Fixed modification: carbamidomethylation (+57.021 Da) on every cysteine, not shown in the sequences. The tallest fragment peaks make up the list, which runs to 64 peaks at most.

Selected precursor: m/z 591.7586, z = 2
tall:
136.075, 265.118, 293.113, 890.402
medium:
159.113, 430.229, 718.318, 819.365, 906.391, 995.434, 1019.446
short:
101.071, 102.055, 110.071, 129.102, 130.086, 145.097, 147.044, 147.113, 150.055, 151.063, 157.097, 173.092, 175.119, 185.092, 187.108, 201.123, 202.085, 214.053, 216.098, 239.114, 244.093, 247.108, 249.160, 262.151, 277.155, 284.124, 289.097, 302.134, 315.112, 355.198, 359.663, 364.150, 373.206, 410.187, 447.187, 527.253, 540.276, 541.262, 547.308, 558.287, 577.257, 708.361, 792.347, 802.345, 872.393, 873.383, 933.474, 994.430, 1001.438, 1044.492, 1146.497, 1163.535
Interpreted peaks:
  147.113 y1
  373.206 y3
  430.229 y4
  558.287 y5
  718.318 y6
  359.663 y6++
  819.365 y7
  410.187 y7++
  890.402 y8
  1019.446 y9
  293.113 b2
  364.150 b3
  129.102 y1-H2O
  130.086 y1-NH3
  355.198 y3-H2O
  540.276 y5-H2O
  541.262 y5-NH3
  802.345 y7-NH3
  872.393 y8-H2O
  873.383 y8-NH3
  1001.438 y9-H2O
  447.187 b4-H2O
  265.118 a2
  145.097 int. AT-CO
  173.092 int. AT
  284.124 int. GPE
  289.097 int. CQ
  302.134 int. EAT
  101.071 Imm-Q
  102.055 Imm-E
  136.075 Imm-Y
Proposed peptide: YEATCQGPEK
Confidence: confident, 99%
PTMs: only the fixed ones | Precursor error: +0.3 ppm | Matched intensity: 78% | Cleavages seen: 8 of 9 | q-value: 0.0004

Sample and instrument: Source organism: Nicotiana benthamiana. Experimental condition: material: leaf nuclear fractions and isolated Cajal bodies; extract: fluorescence-activated sorted nuclei and particles, crosslink reversed; method: label-free, Orbitrap Exploris 480, top20 HCD; pooled peak list. Protease for the digest: trypsin. Fragment m/z values are singly charged equivalents where a charge could be assigned, and as recorded otherwise.